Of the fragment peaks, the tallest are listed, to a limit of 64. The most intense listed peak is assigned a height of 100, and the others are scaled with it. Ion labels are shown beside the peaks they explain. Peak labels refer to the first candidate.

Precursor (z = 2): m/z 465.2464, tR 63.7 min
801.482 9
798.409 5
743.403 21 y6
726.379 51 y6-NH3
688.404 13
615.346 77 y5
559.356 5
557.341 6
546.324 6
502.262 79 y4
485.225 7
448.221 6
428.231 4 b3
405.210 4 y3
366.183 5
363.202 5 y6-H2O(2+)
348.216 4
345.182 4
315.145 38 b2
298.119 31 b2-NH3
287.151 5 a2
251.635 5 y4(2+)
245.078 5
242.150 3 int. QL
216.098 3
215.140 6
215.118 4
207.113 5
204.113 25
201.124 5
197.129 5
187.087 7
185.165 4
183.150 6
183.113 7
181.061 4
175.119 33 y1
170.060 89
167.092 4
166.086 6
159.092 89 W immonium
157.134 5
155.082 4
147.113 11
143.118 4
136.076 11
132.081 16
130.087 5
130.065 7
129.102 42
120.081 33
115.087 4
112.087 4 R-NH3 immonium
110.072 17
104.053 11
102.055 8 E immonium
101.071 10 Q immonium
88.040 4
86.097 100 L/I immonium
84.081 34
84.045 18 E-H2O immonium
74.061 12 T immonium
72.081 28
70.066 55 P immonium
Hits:
#1 WQLPTER: almost certain
Chemical formula: C42H64N12O12 | Mass error: +1.7 ppm | Backbone bonds with an ion: 5 of 6 | From protein: Ribosome biogenesis regulatory protein homolog (RRS1, Q15050) | Neutral mass: 928.478 Da | Order not fixed by the main ion series: T5-E6

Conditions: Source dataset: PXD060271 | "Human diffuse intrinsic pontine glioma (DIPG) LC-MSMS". Species sampled: Homo sapiens. Sample conditions: material: cells; extract: anti-Flag immunoprecipitation. Digestion protease: trypsin. Acquired on Q Exactive HF with HCD.